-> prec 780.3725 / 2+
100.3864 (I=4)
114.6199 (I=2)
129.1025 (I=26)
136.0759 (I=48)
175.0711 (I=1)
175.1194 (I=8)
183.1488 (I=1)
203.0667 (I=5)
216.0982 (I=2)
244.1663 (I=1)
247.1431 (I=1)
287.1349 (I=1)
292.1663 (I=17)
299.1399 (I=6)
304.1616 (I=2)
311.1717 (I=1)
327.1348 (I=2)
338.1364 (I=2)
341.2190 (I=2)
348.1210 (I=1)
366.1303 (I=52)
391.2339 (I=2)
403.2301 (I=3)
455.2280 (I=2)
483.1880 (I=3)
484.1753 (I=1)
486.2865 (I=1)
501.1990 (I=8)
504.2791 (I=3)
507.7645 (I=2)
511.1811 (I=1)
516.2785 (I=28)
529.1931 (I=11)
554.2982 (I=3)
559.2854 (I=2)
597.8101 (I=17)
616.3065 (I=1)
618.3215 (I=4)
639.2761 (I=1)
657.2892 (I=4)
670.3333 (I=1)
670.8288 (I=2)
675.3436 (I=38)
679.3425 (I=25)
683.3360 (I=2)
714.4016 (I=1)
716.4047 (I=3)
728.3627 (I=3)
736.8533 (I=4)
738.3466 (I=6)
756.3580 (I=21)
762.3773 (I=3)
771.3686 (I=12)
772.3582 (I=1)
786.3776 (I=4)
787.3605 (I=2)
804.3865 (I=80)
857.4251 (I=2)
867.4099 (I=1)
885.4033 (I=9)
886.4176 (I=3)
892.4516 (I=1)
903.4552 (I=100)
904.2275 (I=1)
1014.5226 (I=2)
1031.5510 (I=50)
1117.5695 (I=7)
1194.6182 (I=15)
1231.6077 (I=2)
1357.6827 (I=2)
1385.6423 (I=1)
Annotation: 903.4552 = y8+, 804.3865 = y7+, 366.1303 = b3+, 1031.5510 = y9+, 136.0759 = imm Y, 675.3436 = y6+, 516.2785 = y9++, 679.3425 = y11++, 756.3580 = b6+, 597.8101 = y10++, 292.1663 = YK internal, 1194.6182 = y10+, 771.3686 = parent-H2O++, 529.1931 = b4+, 885.4033 = b7+, 501.1990 = a4+, 175.1194 = y1+, 738.3466 = b6-H2O+, 299.1399 = YY-CO internal, 203.0667 = b2+, 657.2892 = b5+, 736.8533 = y12++, 786.3776 = y7-H2O+, 618.3215 = y5+, 554.2982 = YYKV internal, 504.2791 = y4+, 403.2301 = y3+, 728.3627 = a6+, 327.1348 = YY internal, 507.7645 = y9-NH3++, 304.1616 = y2+, 1014.5226 = y9-NH3+, 338.1364 = a3+, 391.2339 = YKV internal, 455.2280 = YYK internal, 1357.6827 = y11+, 787.3605 = y7-NH3+, 670.8288 = y11-NH3++, 511.1811 = b4-H2O+, 287.1349 = y2-NH3+, 639.2761 = b5-H2O+, 348.1210 = b3-H2O+, 670.3333 = y11-H2O++, 175.0711 = a2+
First choice: SDYYKVEGNTVER
Certainty: high
Close rivals: n/a
Modifications: none
Formula: C67H102N18O25
Theoretical neutral mass: 1558.7264 Da
Precursor mass error: +2.6 ppm
Intensity explained: 89%
Bonds covered: 12 of 12
Neutral mass: 1558.730 Da
Another precursor seems to contribute: NTINPQTDTPHPPK [z=2] - 216.0982 = b2+, 244.1663 = y2+, 341.2190 = y3+, 892.4516 = y8+, 1117.5695 = y10+, 1231.6077 = y11+

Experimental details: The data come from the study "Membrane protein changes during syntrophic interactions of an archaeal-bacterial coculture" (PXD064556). The study's record names Nitratidesulfovibrio vulgaris str. Hildenborough and Methanococcus maripaludis S2. Conditions of this sample: treatment: monoculture; material: whole cells; medium: CCMA medium, anaerobic, 37 °C; time: stationary phase. Cleavage enzyme: trypsin. The mass spectrometer used was Orbitrap Exploris 480, with HCD as the fragmentation method.